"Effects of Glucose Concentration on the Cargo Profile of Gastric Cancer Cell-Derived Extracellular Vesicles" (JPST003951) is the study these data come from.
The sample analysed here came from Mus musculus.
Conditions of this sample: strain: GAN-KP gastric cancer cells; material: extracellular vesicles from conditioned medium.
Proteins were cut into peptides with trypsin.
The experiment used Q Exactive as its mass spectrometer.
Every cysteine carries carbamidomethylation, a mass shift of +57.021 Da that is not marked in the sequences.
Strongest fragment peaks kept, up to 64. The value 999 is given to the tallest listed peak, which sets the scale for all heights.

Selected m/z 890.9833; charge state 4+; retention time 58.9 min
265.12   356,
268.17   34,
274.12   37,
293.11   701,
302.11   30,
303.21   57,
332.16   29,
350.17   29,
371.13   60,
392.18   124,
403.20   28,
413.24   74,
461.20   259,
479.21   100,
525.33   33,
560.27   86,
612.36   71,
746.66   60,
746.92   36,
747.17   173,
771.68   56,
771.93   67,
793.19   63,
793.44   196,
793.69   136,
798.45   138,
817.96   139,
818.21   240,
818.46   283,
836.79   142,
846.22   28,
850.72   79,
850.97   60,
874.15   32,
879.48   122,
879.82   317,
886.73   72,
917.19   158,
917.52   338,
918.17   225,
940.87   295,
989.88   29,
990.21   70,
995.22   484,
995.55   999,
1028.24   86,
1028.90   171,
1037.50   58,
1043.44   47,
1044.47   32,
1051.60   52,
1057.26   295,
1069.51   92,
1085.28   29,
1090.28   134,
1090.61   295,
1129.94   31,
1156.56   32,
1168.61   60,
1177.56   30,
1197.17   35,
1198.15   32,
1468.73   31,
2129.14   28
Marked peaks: y4 (525.33), y5 +S (612.36), y7^2+ +NV (413.24), y22^2+ (1197.17), y22^3+ (798.45), y23^3+ +D (836.79), y24^3+ +K (879.48), y25^3+ +L (917.19), y26^3+ +A (940.87), y27^3+ +Y (995.22), y28^3+ +V (1028.24), y29^3+ +S (1057.26), y29^4+ (793.19), y30^3+ +V (1090.28), y30^4+ (817.96), b2 +YE (293.11), b3 +V (392.18), b4 +S (479.21), b10 (1168.61), b4-H2O (461.20), b5-H2O (560.27), a2 (265.12), p-NH3^4+ (886.73), int SVY-H2O (332.16), int SVY (350.17), y29^4+ 13C (793.44), y29^4+ 13C2 (793.69), y30^4+ 13C (818.21), y30^4+ 13C2 (818.46), y24^3+ 13C (879.82), y25^3+ 13C (917.52), y27^3+ 13C (995.55)
ID: YEVSVYALKDTLTSRPAQGVITTLENVSPPRR (90%)
Calculated monoisotopic mass: 3559.8998 Da; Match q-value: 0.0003; Source protein: Fibronectin (Fn1, P11276); Precursor neutral mass: 3559.904 Da; Stretches of unproven order: Y1-E2, T11-E25, N26-V27, P29-R32